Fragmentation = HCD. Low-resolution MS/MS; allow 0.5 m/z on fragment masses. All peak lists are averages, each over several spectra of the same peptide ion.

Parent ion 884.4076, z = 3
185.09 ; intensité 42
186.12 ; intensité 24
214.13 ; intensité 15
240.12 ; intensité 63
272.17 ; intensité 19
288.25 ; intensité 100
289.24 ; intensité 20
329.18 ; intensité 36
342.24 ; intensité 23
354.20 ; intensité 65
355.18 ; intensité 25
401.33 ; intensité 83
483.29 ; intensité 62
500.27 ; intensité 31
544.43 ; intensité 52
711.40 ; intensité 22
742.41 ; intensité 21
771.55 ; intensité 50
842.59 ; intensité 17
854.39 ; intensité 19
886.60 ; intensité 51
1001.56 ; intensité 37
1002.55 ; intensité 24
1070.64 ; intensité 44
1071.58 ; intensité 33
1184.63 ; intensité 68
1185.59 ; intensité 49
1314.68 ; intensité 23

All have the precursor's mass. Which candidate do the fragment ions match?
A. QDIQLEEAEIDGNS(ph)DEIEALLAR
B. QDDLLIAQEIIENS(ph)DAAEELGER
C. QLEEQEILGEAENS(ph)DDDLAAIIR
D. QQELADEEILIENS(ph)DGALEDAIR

QLEEQEILGEAENS(ph)DDDLAAIIR (C). b and y ions that find a matching peak: 1 for A, 0 for B, 8 for C and 1 for D.

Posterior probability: 0.99
Identified fragments: 288.25 -> y2 | 401.33 -> y3 | 272.17 -> y5++ | 771.55 -> y7 | 886.60 -> y8 | 1001.56 -> y9 | 500.27 -> b4 | 1070.64 -> y10-H3PO4 | 1184.63 -> y11-H3PO4 | 842.59 -> y16-H3PO4++ | 354.20 -> b3-NH3 | 483.29 -> b4-NH3 | 214.13 -> a2 | 1002.55 -> y9 M+1 | 1071.58 -> y10-H3PO4 M+1 | 1185.59 -> y11-H3PO4 M+1